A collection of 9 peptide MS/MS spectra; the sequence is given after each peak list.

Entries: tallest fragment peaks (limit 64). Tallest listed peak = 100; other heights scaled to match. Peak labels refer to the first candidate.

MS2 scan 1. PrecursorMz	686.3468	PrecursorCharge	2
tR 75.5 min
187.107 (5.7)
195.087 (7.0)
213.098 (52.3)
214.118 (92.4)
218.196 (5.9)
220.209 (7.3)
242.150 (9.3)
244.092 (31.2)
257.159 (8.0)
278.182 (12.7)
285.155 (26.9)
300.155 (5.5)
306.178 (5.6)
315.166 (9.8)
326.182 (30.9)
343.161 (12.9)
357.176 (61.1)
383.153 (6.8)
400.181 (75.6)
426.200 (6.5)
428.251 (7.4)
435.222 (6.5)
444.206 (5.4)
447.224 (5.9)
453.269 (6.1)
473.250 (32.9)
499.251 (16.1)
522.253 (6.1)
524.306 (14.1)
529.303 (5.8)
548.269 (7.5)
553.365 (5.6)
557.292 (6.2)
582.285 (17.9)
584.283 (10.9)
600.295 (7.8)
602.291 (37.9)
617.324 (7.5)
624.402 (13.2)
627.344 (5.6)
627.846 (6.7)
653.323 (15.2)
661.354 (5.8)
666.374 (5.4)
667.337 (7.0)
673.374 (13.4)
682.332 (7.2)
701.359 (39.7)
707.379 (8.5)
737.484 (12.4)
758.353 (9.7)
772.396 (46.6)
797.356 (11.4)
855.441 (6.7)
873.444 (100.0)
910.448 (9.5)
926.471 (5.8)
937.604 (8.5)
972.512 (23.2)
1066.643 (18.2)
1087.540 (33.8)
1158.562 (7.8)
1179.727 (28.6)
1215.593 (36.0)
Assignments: 213.098 y_2, 326.182 y_3, 473.250 y_4, 602.291 y_5, 701.359 y_6, 772.396 y_7, 873.444 y_8, 972.512 y_9, 1087.540 y_10, 1215.593 y_12, 214.118 b_2, 285.155 b_3, 400.181 b_4, 499.251 b_5, 600.295 b_6, 195.087 y_2-18, 584.283 y_5-18, 855.441 y_8-18, 582.285 b_6-18, 653.323 b_7-18, 257.159 a_3, 244.092 int. GAD, 300.155 int. AVE, 343.161 int. GADV, 447.224 int. AVEF
Candidate peptides:
* (carb)-LGADVTAVEFLGH	0.99
Elemental formula: C61H94N16O20 | Share of listed intensity explained: 66% | Cleavages seen: 11 of 12 | Source protein: Dihydrolipoyl dehydrogenase, mitochondrial (DLD, P09622) | Position in protein: 235-247 | Order taken from the database: G12-H13

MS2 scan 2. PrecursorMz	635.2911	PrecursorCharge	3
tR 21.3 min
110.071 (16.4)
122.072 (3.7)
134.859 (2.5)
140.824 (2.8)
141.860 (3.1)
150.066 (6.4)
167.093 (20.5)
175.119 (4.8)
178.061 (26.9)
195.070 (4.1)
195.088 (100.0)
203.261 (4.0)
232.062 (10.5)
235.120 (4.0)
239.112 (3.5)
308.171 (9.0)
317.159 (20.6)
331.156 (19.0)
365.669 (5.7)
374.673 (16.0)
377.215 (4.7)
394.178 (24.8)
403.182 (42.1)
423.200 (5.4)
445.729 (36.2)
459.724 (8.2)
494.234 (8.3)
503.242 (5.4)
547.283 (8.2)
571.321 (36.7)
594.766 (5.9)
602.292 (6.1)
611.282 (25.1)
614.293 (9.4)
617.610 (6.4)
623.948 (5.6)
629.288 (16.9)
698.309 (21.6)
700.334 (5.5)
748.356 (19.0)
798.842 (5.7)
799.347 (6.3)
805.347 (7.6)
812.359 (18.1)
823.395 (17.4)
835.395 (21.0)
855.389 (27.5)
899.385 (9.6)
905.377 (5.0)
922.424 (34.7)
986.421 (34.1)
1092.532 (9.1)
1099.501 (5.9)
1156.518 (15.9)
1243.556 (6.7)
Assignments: 175.119 y_1, 377.215 y_3, 611.282 y_5, 698.309 y_6, 812.359 y_7, 899.385 y_8, 986.421 y_9, 1099.501 y_10, 1156.518 y_11, 1243.556 y_12, 798.842 y_15^2, 855.389 y_16^2, 195.088 b_2, 308.171 b_3, 423.200 b_4, 331.156 b_6^2, 374.673 b_7^2, 805.347 b_8, 403.182 b_8^2, 459.724 b_9^2, 503.242 b_10^2, 547.283 y_5-64, 748.356 y_7-64, 922.424 y_9-64, 1092.532 y_11-64, 823.395 y_16-64^2, 365.669 b_7-18^2, 394.178 b_8-18^2, 494.234 b_10-18^2, 594.766 b_12-18^2, 167.093 a_2, 629.288 prec-18^3, 239.112 int. TH, 110.071 imm. H, 799.347 y_15^2 M+1
Candidate peptides:
* GHLDTHSGLSSNSSM(ox)TTR	0.99
Elemental formula: C74H122N26O31S | Share of listed intensity explained: 73% | Cleavages seen: 13 of 17 | Source protein: Sorting nexin-20 (SNX20, Q7Z614) | Position in protein: 41-58 | Order taken from the database: G1-H2, T5-H6, S14-M15

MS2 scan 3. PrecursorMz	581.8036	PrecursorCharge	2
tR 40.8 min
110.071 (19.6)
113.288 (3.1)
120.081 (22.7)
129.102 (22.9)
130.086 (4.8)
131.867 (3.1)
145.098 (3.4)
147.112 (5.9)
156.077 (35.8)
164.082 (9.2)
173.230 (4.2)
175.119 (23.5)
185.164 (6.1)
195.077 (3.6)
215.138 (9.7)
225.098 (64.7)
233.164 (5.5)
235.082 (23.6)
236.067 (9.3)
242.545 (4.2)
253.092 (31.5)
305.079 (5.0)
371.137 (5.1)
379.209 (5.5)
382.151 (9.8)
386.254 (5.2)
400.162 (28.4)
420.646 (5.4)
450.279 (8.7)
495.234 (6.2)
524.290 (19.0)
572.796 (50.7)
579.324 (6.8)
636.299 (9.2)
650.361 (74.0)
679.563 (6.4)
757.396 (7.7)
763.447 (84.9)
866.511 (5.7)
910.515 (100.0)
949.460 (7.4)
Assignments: 175.119 y_1, 450.279 y_3, 579.324 y_4, 650.361 y_5, 763.447 y_6, 910.515 y_7, 524.290 y_8^2, 253.092 b_2, 400.162 b_3, 235.082 b_2-18, 236.067 b_2-17, 382.151 b_3-18, 495.234 b_4-18, 225.098 a_2, 572.796 prec-18^2, 110.071 imm. H, 120.081 imm. F
Candidate peptides:
* N(deam)HFIAEFKR	0.99
Elemental formula: C54H79N15O14 | Share of listed intensity explained: 76% | Cleavages seen: 7 of 8 | Source protein: Heat shock cognate 71 kDa protein (HSPA8, P11142) | Position in protein: 239-247 | Order taken from the database: F7-K8

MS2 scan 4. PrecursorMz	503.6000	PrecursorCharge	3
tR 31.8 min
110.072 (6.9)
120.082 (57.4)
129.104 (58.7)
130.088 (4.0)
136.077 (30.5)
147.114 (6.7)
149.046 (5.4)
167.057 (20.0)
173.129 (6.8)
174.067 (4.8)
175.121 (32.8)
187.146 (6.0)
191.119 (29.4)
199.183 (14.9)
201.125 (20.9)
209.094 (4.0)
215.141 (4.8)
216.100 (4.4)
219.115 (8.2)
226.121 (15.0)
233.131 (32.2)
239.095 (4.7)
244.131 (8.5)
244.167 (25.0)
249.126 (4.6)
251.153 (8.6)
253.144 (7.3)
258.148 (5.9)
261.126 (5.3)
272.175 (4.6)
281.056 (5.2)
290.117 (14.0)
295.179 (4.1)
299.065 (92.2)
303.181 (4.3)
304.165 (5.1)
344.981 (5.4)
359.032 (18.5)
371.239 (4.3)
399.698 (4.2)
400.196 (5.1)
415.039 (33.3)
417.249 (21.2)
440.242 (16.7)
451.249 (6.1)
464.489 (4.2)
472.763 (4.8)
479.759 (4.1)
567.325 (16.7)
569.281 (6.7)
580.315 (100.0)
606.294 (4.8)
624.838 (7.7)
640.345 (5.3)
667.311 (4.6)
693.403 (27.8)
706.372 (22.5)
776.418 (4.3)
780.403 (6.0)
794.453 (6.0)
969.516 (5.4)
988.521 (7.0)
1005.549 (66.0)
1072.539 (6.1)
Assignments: 175.121 y_1, 304.165 y_2, 417.249 y_3, 580.315 y_4, 693.403 y_5, 794.453 y_6, 1005.549 y_8, 567.325 y_9^2, 624.838 y_10^2, 706.372 y_11^2, 261.126 b_2, 988.521 y_8-17, 399.698 b_7-18^2, 233.131 a_2, 136.077 imm. Y
Candidate peptides:
* PYDKPNTIYIER	0.99
Elemental formula: C69H105N17O21 | Share of listed intensity explained: 39% | Cleavages seen: 10 of 11 | Source protein: Sortilin-related receptor (SORL1, Q92673) | Position in protein: 257-268 | Order taken from the database: P5-N6

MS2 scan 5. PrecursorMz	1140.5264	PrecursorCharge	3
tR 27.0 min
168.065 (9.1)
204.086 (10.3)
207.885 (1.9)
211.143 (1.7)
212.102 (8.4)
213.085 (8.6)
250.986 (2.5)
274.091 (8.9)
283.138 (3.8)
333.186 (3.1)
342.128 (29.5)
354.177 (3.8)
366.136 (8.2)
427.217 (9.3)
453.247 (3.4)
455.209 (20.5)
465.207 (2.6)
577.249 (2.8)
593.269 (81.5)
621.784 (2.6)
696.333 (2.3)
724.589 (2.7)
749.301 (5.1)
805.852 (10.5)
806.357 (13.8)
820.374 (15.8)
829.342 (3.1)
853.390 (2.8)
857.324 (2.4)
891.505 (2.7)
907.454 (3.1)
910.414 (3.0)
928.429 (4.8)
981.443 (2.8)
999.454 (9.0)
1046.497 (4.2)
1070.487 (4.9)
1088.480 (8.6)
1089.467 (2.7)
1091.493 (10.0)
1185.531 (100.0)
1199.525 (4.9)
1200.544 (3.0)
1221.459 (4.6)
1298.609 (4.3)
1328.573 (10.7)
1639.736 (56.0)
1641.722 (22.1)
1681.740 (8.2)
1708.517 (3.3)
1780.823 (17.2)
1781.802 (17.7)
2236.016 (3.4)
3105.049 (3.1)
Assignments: 333.186 y_3, 577.249 y_5, 749.301 y_7, 1088.480 y_10, 1185.531 y_11, 593.269 y_11^2, 1298.609 y_12, 1639.736 y_15, 820.374 y_15^2, 1046.497 y_20^2, 829.342 b_8, 928.429 b_9, 999.454 b_10, 1070.487 b_11, 1199.525 b_12, 1328.573 b_13, 1681.740 b_17, 1780.823 b_18, 910.414 b_9-18, 981.443 b_10-18, 211.143 int. IP, 212.102 int. PN, 213.085 int. PD, 283.138 int. PNA, 342.128 int. PDE, 354.177 int. PNAA, 455.209 int. PDEI
Candidate peptides:
* GLGIDEDEVAAEEPNAAVPDEIPPLEGDEDASR	0.90
Elemental formula: C143H223N37O60 | Share of listed intensity explained: 72% | Cleavages seen: 14 of 32 | Source protein: Heat shock protein HSP 90-beta (HSP90AB1, P08238) | Position in protein: 687-719 | Order taken from the database: G1-E8, P14-A17, P19-E21, P24-E26, G27-D28, E29-D30, A31-R33

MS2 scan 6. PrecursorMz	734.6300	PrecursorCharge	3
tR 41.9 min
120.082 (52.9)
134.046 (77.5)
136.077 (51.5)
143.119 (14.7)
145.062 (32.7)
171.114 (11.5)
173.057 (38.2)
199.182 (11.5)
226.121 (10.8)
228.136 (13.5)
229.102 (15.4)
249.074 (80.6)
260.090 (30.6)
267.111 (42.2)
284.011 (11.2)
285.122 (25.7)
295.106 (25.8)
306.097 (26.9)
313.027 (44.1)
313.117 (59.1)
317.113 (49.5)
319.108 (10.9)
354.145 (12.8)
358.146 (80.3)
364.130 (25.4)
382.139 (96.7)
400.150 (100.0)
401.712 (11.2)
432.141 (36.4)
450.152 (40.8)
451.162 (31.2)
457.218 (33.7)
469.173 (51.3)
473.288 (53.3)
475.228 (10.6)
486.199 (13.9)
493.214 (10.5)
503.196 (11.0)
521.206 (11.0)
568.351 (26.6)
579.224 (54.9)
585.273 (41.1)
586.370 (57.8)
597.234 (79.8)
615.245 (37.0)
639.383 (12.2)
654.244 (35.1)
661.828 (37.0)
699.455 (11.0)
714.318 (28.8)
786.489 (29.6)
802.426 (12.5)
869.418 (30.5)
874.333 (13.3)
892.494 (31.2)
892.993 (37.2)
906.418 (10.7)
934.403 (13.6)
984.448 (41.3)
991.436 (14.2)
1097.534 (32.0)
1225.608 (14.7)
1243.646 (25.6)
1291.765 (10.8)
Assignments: 134.046 y_1, 249.074 y_2, 306.097 y_3, 450.152 y_5, 654.244 y_7, 874.333 y_9, 313.117 b_4, 400.150 b_5, 615.245 b_7, 432.141 y_5-18, 295.106 b_4-18, 382.139 b_5-18, 469.173 b_6-18, 597.234 b_7-18, 285.122 a_4, 145.062 int. GS, 173.057 int. GD, 226.121 int. QP, 228.136 int. VQ, 229.102 int. PM, 260.090 int. SGD, 317.113 int. GSGD, 358.146 int. PME, 457.218 int. PMEV, 585.273 int. PMEVQ, 714.318 int. PMEVQE, 120.082 imm. F, 136.077 imm. Y
Candidate peptides:
* (pyro)-QGSGSSQPMEVQEGYGFGSGDD	0.90
Elemental formula: C90H128N24O39S | Share of listed intensity explained: 60% | Cleavages seen: 9 of 21 | Source protein: Transcription intermediary factor 1-beta (TRIM28, Q13263) | Position in protein: 435-456 | Order taken from the database: Q1-G4, S6-Q7, P8-E13, G14-Y15, G16-F17, G18-S19

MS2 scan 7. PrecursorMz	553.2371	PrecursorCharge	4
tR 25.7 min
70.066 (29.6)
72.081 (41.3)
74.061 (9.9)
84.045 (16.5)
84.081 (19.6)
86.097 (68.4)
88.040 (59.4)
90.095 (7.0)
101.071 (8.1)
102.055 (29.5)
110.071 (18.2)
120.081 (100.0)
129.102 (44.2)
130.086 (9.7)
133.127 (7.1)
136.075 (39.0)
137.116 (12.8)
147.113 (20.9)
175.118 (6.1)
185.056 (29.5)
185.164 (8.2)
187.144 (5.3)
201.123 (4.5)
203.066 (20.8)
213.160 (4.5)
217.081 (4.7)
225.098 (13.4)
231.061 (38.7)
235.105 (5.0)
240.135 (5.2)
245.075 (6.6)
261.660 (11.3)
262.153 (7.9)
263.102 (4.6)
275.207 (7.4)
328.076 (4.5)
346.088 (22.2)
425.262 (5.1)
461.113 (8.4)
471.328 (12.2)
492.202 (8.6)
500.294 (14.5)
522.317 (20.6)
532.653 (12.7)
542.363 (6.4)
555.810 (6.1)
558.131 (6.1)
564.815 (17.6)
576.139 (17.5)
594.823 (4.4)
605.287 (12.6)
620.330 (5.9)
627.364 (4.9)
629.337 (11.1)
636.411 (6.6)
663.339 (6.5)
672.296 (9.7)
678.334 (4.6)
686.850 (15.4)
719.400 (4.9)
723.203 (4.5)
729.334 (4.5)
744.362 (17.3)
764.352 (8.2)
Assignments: 147.113 y_1, 74.061 y_1^2, 275.207 y_2, 471.328 y_4, 542.363 y_5, 500.294 y_9^2, 564.815 y_10^2, 629.337 y_11^2, 686.850 y_12^2, 744.362 y_13^2, 231.061 b_2, 346.088 b_3, 461.113 b_4, 576.139 b_5, 723.203 b_6, 129.102 y_1-18, 130.086 y_1-17, 555.810 y_10-18^2, 620.330 y_11-18^2, 678.334 y_12-17^2, 328.076 b_3-18, 558.131 b_5-18, 88.040 a_1, 203.066 a_2, 217.081 int. DE-28, 245.075 int. DE, 263.102 int. DF, 70.066 imm. P, 72.081 imm. V, 84.045 imm. E-18, 84.081 imm. K-17, 102.055 imm. E, 120.081 imm. F
Candidate peptides:
* DDDDDFDDEEAEEKAPVKK	0.99
Elemental formula: C91H136N22O42 | Share of listed intensity explained: 63% | Cleavages seen: 13 of 18 | Source protein: Nucleophosmin (NPM1, P06748) | Position in protein: 176-194 | Order taken from the database: A11-K14, P16-V17

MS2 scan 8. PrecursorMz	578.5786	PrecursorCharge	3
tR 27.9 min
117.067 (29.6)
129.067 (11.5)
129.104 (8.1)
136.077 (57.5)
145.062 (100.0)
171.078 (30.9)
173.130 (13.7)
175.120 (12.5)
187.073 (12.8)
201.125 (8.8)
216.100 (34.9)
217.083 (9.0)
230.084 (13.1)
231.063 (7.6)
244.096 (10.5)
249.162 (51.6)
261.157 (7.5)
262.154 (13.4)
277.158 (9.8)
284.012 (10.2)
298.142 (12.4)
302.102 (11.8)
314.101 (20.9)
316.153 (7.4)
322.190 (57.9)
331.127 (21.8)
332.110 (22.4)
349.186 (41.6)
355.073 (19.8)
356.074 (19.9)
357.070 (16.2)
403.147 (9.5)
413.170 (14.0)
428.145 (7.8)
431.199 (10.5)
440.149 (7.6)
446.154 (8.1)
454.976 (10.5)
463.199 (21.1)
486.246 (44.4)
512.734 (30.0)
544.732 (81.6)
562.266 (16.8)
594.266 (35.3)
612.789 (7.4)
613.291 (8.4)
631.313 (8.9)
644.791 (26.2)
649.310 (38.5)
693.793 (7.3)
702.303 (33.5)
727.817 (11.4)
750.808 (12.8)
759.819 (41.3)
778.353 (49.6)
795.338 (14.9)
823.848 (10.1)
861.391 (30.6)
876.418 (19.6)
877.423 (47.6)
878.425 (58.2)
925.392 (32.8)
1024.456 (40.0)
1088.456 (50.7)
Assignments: 175.120 y_1, 262.154 y_2, 349.186 y_3, 486.246 y_4, 649.310 y_5, 778.353 y_6, 925.392 y_7, 463.199 y_7^2, 1088.456 y_8, 544.732 y_8^2, 594.266 y_9^2, 644.791 y_10^2, 702.303 y_11^2, 759.819 y_12^2, 795.338 y_13^2, 823.848 y_14^2, 145.062 b_2, 216.100 b_3, 331.127 b_4, 446.154 b_5, 316.153 y_5-18^2, 861.391 y_7-64, 431.199 y_7-64^2, 1024.456 y_8-64, 512.734 y_8-64^2, 562.266 y_9-64^2, 612.789 y_10-64^2, 693.793 y_11-17^2, 727.817 y_12-64^2, 750.808 y_12-18^2, 428.145 b_5-18, 117.067 a_2, 129.067 int. GA, 173.130 int. TV-28, 187.073 int. AD, 201.125 int. TV, 217.083 int. DT, 231.063 int. DD, 244.096 int. GAD, 302.102 int. ADD, 314.101 int. DDT-18, 332.110 int. DDT, 403.147 int. ADDT, 440.149 int. YM(ox)E, 136.077 imm. Y, 613.291 y_10-64^2 M+1
Candidate peptides:
* SGADDTVYM(ox)EYHSSR	0.99
Elemental formula: C71H104N20O29S | Share of listed intensity explained: 73% | Cleavages seen: 14 of 14 | Source protein: General transcription and DNA repair factor IIH helicase/translocase subunit XPB (ERCC3, P19447) | Position in protein: 751-765 | Order taken from the database: none

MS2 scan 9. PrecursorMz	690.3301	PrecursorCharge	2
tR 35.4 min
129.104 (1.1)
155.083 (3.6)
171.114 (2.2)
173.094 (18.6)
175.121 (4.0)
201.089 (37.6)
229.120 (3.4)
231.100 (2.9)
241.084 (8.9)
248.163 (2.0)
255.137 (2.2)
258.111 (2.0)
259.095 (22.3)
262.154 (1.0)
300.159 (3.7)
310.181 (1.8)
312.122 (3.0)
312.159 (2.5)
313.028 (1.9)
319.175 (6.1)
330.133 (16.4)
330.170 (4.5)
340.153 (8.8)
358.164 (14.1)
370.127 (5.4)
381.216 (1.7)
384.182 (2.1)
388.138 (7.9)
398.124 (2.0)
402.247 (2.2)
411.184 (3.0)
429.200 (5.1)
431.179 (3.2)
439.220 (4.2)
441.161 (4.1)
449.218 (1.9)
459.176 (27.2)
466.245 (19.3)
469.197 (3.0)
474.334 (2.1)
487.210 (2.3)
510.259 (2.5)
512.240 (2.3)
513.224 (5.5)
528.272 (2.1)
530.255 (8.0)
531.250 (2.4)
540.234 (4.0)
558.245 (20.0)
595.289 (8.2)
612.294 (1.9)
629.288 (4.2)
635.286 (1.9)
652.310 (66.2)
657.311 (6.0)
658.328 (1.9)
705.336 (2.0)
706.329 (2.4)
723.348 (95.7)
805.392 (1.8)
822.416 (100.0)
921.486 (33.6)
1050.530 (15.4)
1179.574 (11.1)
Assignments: 175.121 y_1, 262.154 y_2, 319.175 y_3, 466.245 y_4, 595.289 y_5, 652.310 y_6, 723.348 y_7, 822.416 y_8, 921.486 y_9, 1050.530 y_10, 1179.574 y_11, 201.089 b_2, 330.133 b_3, 459.176 b_4, 558.245 b_5, 657.311 b_6, 449.218 y_4-17, 635.286 y_6-17, 705.336 y_7-18, 805.392 y_8-17, 312.122 b_3-18, 441.161 b_4-18, 540.234 b_5-18, 173.094 a_2, 431.179 a_4, 171.114 int. VA, 229.120 int. EV, 231.100 int. EE-28, 241.084 int. EE-18, 258.111 int. AGE, 259.095 int. EE, 340.153 int. EEV-18, 358.164 int. EEV, 370.127 int. EEE-18, 388.138 int. EEE, 487.210 int. EEEV
Candidate peptides:
* AEEEVVAGEFGSR	0.99
Elemental formula: C58H90N16O23 | Share of listed intensity explained: 88% | Cleavages seen: 11 of 12 | Source protein: General transcription and DNA repair factor IIH helicase/translocase subunit XPB (ERCC3, P19447) | Position in protein: 724-736 | Order taken from the database: A1-E2

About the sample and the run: Sample origin: Homo sapiens. Precursor fragmentation: HCD.